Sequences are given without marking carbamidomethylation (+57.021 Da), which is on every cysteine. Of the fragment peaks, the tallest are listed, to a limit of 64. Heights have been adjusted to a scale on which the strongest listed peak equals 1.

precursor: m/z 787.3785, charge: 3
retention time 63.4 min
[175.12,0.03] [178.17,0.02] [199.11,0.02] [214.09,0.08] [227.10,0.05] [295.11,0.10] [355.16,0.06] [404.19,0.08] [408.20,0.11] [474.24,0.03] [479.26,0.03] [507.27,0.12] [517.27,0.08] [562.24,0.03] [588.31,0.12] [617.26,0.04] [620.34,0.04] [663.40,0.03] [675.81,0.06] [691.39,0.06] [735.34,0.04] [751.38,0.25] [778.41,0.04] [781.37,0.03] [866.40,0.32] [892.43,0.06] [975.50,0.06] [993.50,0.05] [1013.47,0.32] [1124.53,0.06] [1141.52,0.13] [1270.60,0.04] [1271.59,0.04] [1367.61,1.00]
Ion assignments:
mz,ion
175.12,y(1)
404.19,y(3)
517.27,y(4)
588.31,y(5)
751.38,y(6)
866.40,y(7)
1013.47,y(8)
1141.52,y(9)
1367.61,y(11)
295.11,b(2)
408.20,b(3)
507.27,b(4)
620.34,b(5)
691.39,b(6)
778.41,b(7)
993.50,b(9)
675.81,y(11)-NH3(2+)
975.50,b(9)-H2O
479.26,a(4)
781.37,parent-H2O(3+)
199.11,TP internal
227.10,PE internal
355.16,PEQ internal
617.26,PEQFD internal
ID: FM(ox)LVLASNTPEQFDYAINDR
Posterior probability: 99%
PTMs: oxidation on M2 | Calculated mass: 2359.1154 Da | Precursor error: -0.8 ppm | Intensity explained: 88% | Taxon: Drosophila melanogaster | Neutral mass: 2359.114 Da | Order not fixed by the main ion series: F1-M2, N8-T9, P10-E11, N18-D19

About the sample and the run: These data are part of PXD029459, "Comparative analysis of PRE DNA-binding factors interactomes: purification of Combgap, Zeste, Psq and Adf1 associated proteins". Organism of origin: Drosophila melanogaster. Conditions of this sample: strain: S2 cells; material: nuclear extract; extract: immunoprecipitation eluate. Proteins were proteolysed with trypsin. Acquisition instrument: Orbitrap Fusion Lumos.